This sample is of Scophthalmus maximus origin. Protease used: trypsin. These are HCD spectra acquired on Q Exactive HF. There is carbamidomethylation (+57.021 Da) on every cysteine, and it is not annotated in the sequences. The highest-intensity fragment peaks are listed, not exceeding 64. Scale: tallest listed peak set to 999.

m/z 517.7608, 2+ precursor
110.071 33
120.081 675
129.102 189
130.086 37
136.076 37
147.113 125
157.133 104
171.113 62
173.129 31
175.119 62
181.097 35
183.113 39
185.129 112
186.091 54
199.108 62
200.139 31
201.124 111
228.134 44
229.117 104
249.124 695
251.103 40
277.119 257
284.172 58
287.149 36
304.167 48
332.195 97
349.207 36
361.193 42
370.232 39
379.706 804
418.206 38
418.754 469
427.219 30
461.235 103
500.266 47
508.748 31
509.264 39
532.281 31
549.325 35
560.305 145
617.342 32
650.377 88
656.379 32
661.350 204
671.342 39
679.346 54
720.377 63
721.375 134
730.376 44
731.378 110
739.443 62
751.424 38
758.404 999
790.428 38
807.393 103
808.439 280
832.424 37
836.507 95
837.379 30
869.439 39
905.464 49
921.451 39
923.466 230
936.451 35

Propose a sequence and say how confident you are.
FEPTVEGQK (near certain, 99%)

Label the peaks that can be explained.
147.113 = y1 +K | 332.195 = y3 +GQ | 461.235 = y4 +E | 560.305 = y5 +V | 661.350 = y6 +T | 758.404 = y7 +P | 379.706 = y7^2+ | 277.119 = b2 +FE | 129.102 = y1-H2O | 130.086 = y1-NH3 | 869.439 = y8-H2O | 249.124 = a2 | 171.113 = internal PT-CO | 173.129 = internal TV-CO | 181.097 = internal PT-H2O | 183.113 = internal TV-H2O | 199.108 = internal PT | 201.124 = internal TV | 229.117 = internal VE | 427.219 = internal EPTV | 120.081 = imm. F